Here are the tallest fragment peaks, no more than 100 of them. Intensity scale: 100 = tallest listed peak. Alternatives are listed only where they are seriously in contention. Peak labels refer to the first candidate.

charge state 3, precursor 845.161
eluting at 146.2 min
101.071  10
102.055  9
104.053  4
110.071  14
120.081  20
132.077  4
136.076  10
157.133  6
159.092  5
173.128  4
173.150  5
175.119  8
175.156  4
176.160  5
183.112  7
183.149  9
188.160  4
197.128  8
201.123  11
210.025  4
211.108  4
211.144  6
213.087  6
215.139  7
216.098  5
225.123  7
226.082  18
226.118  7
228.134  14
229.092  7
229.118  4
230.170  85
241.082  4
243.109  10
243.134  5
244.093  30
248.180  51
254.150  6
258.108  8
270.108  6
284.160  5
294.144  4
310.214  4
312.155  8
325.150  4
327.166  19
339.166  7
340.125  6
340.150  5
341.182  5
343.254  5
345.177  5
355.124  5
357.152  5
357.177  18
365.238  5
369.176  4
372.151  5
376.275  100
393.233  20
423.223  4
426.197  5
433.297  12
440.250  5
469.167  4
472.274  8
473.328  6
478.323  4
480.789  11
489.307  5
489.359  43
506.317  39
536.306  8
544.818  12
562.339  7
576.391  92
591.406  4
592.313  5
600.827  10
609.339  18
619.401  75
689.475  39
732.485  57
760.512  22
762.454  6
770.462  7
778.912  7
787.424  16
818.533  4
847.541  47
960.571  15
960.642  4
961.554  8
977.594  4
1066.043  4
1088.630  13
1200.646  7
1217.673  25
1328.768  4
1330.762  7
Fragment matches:
| m/z | ion |
|---|---|
| 376.275 | y1 |
| 576.391 | y3 |
| 230.170 | cleaved tag |
| 619.401 | b3 |
| 732.485 | b4 |
| 847.541 | y6 |
| 489.359 | y2 |
| 506.317 | b2 |
| 689.475 | y4 |
| 244.093 | internal NE |
| 1217.673 | b8 |
| 760.512 | y5 |
| 393.233 | b1 |
| 226.082 | internal NE-H2O |
| 357.177 | internal ELN |
| 960.571 | b6 |
| 228.134 | internal LN |
| 1088.630 | b7 |
| 201.123 | internal LS |
| 101.071 | Q immonium |
| 243.109 | internal NQ |
| 136.076 | Y immonium |
| 102.055 | E immonium |
| 258.108 | internal QE |
| 339.166 | internal ELN-H2O |
| 1200.646 | b8-NH3 |
| 215.139 | internal EL-CO |
| 225.123 | internal EL-H2O |
| 229.092 | internal NN |
| 1330.762 | b9 |
| 183.112 | internal LS-H2O |
| 216.098 | internal NE-CO |
| 357.152 | internal NNQ |
| 365.238 | a1 |
| 243.134 | internal EL |
| 372.151 | internal NQE |
| 591.406 | a3 |
| 478.323 | a2 |
| 173.128 | internal LS-CO |
Best hit: [TMT6plex]-YLLLNNQELNELSAISLK[TMT6plex], probability 99%
Elemental formula: C109[13C]8H195N25[15N]2O34
Calculated mass: 2532.4569 Da
Share of listed intensity explained: 66%
Taxon: Mus musculus
Observed mass: 2532.461 Da

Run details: Biological source: Mus musculus. Sample details: material: primary lung fibroblasts; tmt channels: control, hypoosmotic, hyperosmotic, low temperature, high temperature (duplicates) mixed in one run. Protein cleavage by trypsin. The spectra come from Q Exactive, and fragmentation was by HCD.